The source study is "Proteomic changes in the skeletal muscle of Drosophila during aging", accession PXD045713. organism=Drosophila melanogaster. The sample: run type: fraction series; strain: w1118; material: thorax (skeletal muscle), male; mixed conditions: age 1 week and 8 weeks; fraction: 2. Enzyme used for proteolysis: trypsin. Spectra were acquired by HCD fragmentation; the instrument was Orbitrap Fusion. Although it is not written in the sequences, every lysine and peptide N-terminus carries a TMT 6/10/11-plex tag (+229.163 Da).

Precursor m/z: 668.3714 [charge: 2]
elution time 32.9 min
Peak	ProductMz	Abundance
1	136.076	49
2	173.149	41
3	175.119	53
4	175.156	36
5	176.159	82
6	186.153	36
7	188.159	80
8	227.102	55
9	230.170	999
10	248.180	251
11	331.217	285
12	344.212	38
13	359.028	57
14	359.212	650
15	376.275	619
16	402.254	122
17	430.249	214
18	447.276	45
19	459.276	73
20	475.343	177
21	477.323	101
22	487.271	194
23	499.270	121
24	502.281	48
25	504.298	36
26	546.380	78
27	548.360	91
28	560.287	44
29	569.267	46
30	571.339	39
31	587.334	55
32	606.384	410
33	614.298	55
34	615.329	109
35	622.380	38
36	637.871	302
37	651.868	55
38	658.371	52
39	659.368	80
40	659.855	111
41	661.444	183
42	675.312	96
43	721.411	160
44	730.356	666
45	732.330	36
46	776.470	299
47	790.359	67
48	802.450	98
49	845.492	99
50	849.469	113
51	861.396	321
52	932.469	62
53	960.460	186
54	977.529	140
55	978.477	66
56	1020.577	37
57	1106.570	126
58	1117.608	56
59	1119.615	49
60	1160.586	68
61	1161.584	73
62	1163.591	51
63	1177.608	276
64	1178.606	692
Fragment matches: y1 +K at 376.275; y2 +V at 475.343; y3 +A at 546.380; y7 at 977.529; b1 +E at 359.212; b5 at 790.359; b6 +A at 861.396; b7 +V at 960.460; a1 at 331.217; a7 at 932.469; precursor-H2O^2+ at 659.368; precursor-NH3^2+ at 659.855; cleaved tag at 230.170
Ranking:
  EGQMDAVK | moderate, 70%
  EQGMDAVK | very low, 15%
The peaks leave doubt about the order of one residue pair.
Precursor neutral mass: 1334.728 Da